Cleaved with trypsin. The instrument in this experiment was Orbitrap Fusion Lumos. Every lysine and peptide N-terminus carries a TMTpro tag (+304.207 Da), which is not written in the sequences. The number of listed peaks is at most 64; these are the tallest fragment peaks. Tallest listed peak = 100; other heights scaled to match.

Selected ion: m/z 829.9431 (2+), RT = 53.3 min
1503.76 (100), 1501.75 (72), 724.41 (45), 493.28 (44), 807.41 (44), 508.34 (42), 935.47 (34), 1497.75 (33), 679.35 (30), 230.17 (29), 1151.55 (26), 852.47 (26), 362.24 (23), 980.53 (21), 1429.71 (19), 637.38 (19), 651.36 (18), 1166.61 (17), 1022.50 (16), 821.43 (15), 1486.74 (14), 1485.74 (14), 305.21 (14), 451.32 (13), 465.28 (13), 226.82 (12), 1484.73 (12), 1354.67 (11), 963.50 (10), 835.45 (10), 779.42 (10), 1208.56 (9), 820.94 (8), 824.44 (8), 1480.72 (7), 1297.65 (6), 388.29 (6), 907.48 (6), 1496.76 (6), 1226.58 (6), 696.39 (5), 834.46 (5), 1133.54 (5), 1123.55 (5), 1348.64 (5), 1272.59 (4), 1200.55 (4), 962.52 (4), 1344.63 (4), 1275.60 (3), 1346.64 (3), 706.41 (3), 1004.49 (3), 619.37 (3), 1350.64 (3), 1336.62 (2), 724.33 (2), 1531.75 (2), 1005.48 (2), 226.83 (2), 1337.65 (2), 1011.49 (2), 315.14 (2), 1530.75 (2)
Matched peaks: {"y4": 724.41, "b2": 493.28, "b4": 807.41, "y2": 508.34, "b5": 935.47, "b3": 679.35, "b7": 1151.55, "y5": 852.47, "b1": 362.24, "y6": 980.53, "y3": 637.38, "a3": 651.36, "y7": 1166.61, "b6": 1022.50, "parent-NH3^2": 821.43, "tag ion": 305.21, "y1": 451.32, "a2": 465.28, "y6-NH3": 963.50, "y5-NH3": 835.45, "a4": 779.42, "b8": 1208.56, "parent-H2O^2": 820.94, "y8": 1297.65, "a5": 907.48, "y5-H2O": 834.46, "b7-H2O": 1133.54, "a7": 1123.55, "y6-H2O": 962.52, "y4-H2O": 706.41, "b6-H2O": 1004.49, "y3-H2O": 619.37, "b6-NH3": 1005.48, "int WQ": 315.14}
Interpretation: GMWQQSEGK, probability 0.99
Mods: only the fixed ones
Chemical formula: C60[13C]14H117N15[15N]4O21S
Theoretical neutral mass: 1657.8743 Da
Mass error: -1.6 ppm
Matched intensity: 58%
Cleavages seen: 8 of 8
Neutral mass: 1657.872 Da
Order not fixed by the main ion series: none